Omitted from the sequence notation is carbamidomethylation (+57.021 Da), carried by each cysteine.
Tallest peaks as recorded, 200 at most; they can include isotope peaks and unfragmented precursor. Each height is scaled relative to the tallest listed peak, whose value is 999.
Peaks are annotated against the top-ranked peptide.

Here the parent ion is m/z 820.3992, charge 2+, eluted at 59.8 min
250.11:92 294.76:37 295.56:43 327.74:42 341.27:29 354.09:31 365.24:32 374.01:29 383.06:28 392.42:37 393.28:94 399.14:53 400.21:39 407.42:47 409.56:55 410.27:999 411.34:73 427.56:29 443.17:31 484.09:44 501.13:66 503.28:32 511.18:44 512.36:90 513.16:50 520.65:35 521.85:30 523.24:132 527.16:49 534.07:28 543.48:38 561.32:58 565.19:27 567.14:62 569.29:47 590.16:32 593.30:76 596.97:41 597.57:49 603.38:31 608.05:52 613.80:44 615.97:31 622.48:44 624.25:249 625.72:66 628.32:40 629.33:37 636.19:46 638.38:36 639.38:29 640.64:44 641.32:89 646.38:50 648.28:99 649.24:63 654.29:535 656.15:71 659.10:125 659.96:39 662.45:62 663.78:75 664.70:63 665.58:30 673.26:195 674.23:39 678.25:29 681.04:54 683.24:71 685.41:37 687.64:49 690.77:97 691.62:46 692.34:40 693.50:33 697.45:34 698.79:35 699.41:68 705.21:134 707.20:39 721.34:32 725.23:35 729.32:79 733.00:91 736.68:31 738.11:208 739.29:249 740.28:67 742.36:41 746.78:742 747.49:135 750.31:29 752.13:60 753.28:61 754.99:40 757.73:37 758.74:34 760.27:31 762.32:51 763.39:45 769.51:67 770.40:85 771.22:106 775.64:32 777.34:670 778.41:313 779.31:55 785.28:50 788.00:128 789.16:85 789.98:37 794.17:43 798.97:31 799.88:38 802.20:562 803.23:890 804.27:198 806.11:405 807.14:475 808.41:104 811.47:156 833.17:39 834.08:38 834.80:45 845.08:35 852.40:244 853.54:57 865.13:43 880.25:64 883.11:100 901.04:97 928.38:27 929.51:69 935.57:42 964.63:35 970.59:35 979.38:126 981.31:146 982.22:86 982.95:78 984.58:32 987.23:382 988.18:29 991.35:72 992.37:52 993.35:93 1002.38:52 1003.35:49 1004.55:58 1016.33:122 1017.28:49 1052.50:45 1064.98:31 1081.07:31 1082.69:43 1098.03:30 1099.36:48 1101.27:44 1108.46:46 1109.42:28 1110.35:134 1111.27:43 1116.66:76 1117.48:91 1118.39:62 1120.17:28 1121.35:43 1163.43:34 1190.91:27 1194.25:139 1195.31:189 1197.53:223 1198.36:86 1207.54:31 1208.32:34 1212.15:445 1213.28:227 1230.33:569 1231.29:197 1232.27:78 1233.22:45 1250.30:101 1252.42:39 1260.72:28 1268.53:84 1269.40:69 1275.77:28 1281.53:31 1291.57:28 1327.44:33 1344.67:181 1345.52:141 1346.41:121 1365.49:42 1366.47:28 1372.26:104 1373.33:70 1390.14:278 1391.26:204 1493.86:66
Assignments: 250.11 (y2), 410.27 (y3), 523.24 (y4), 624.25 (y5), 739.29 (y6), 852.40 (y7), 981.31 (y8), 1110.35 (y9), 1197.53 (y10), 1268.53 (y11), 443.17 (b4), 659.10 (b6), 1016.33 (b9), 1117.48 (b10), 746.78 (y13-18(2+)), 354.09 (b3-18), 641.32 (b6-18), 1099.36 (b10-18), 811.47 (precursor-18(2+)), 411.34 (y3 13C), 659.96 (b6 13C), 740.28 (y6 13C), 853.54 (y7 13C), 982.22 (y8 13C), 1017.28 (b9 13C), 1111.27 (y9 13C), 1118.39 (b10 13C), 1198.36 (y10 13C), 1269.40 (y11 13C)
Sequence: ELEASEELDTICPK[+6.0201]
Probability: 0.99
Next best: none
Mods: a heavy SILAC label on K14; Chemical formula: C62[13C]6H112N16O28S; Calculated mass: 1638.7754 Da; Precursor mass error: +5.1 ppm; Matched intensity: 23%; Cleavages seen: 10 of 13; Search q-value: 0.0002; Taxon: Mus musculus; Observed mass: 1638.784 Da

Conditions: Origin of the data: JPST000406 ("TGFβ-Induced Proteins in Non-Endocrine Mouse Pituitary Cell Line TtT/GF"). The sample is from Mus musculus. Sample details: strain: TtT/GF; material: cultured cells; silac mix: vehicle (light) and SB431542 TGFβ receptor I inhibitor (heavy); fraction: fraction 1. Digested with trypsin. Spectra were acquired on LTQ Orbitrap. Fragments were measured at unit resolution, so match them within 0.5 m/z.